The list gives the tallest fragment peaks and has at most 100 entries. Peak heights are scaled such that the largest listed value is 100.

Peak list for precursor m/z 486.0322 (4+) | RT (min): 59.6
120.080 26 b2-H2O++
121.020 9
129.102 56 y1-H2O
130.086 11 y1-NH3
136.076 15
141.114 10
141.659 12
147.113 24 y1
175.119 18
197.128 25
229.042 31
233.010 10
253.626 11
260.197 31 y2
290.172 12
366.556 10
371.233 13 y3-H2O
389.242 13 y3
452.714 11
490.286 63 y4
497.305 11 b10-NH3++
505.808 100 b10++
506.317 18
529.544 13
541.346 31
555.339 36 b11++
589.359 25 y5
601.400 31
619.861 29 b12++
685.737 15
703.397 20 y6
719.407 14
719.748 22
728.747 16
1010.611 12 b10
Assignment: KQISVRGLAGVENVTELK (good, 90%)
Monoisotopic mass: 1940.1055 Da
Intensity explained: 58%
Observed mass: 1940.100 Da
Order not shown by the fragments: K1-G10

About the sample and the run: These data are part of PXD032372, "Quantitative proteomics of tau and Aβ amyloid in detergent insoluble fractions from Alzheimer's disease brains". Species: Homo sapiens. Enzyme used for proteolysis: Lys-N. How were the spectra acquired? On Orbitrap Eclipse, using HCD.